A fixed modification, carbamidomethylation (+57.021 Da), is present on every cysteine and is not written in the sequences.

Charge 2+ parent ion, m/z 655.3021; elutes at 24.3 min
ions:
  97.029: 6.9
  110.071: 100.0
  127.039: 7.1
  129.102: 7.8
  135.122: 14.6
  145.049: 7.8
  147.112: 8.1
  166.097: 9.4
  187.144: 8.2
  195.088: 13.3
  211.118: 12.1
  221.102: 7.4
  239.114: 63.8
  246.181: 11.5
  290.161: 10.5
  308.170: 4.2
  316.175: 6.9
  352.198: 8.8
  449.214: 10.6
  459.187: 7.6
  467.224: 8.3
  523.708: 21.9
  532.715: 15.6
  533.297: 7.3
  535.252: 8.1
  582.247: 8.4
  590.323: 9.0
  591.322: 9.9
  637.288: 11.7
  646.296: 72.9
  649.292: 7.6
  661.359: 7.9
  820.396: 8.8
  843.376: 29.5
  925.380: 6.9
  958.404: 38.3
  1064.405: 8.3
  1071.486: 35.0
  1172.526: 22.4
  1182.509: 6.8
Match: HTIN(+0.98)GHNCEVK
Est. probability: 99%
Modifications: deamidation on N4
Monoisotopic mass: 1308.5881 Da
Mass error: +1.2 ppm
Bonds covered: 8 of 10
Protein match: Heterogeneous nuclear ribonucleoprotein A3 (HNRNPA3, P51991)
Position in protein: 189-199
Organism: Homo sapiens
Residues the ladder does not order: G5-H6, C8-E9
What each peak is: 110.07 Imm-H; 129.10 y1-18; 147.11 y1; 195.09 internal GH; 211.12 a2; 221.10 b2-18; 239.11 b2; 246.18 y2; 352.20 b3; 449.21 b4-18; 459.19 b8-18^2; 467.22 b4; 523.71 b9-18^2; 532.72 b9^2; 535.25 y4; 582.25 b10^2; 646.30 precursor-18^2; 649.29 y5; 843.38 y7; 958.40 y8; 1071.49 y9; 1172.53 y10

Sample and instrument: Organism(s): Homo sapiens. Sample details: strain: HCA2-hTert; material: primary fibroblasts; genotype: ATG7 knockout; treatment: heavy SILAC labeling (13C6 Arg, 13C6 Lys); time: 6 days of labeling; medium: SILAC MEM with 15% dialyzed FBS; setting: confluent quiescent culture. Dissociation method: HCD.